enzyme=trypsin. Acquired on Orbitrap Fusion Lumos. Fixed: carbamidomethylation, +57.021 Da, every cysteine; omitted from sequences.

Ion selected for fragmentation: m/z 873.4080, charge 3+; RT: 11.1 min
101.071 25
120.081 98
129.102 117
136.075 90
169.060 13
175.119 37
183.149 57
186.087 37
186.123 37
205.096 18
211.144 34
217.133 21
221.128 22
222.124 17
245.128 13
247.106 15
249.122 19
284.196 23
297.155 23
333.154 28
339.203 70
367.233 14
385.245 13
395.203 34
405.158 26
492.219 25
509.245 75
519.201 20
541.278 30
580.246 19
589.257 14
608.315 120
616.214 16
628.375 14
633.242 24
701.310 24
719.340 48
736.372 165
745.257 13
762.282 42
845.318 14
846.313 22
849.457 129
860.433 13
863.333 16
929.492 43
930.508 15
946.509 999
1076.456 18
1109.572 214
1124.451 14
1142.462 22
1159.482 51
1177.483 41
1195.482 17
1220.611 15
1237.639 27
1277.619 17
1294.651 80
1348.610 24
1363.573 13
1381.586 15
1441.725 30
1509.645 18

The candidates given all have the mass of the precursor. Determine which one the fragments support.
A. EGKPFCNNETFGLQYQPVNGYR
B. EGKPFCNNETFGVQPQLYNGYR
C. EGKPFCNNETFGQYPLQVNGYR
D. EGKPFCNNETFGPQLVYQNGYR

Answer: C
Count the b and y ions that match: 11 for A, 10 for B, 16 for C and 10 for D.

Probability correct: 99%
Fragment matches: 101.071 = immonium Q, 120.081 = immonium F, 136.075 = immonium Y, 169.060 = b2-H2O, 175.119 = y1, 183.149 = internal PL-CO, 186.087 = internal GQ, 186.123 = internal GK, 205.096 = internal FG, 211.144 = internal PL, 217.133 = internal PF-CO, 221.128 = internal TF-CO, 245.128 = internal PF, 249.122 = internal TF, 297.155 = b3-H2O, 333.154 = internal FGQ, 339.203 = internal PLQ, 395.203 = y3, 405.158 = internal PFC, 492.219 = y4-NH3, 509.245 = y4, 519.201 = internal PFCN, 541.278 = b5-H2O, 580.246 = b10-H2O²⁺, 589.257 = b10²⁺, 608.315 = y5, 633.242 = internal PFCNN, 701.310 = b6-H2O, 719.340 = y6-NH3, 736.372 = y6, 762.282 = internal PFCNNE, 849.457 = y7, 929.492 = y8-NH3, 946.509 = y8, 1076.456 = b9, 1109.572 = y9, 1159.482 = b10-H2O, 1177.483 = b10, 1220.611 = y10-NH3, 1237.639 = y10, 1277.619 = y11-NH3, 1294.651 = y11, 1363.573 = b12-H2O, 1381.586 = b12, 1441.725 = y12, 1509.645 = b13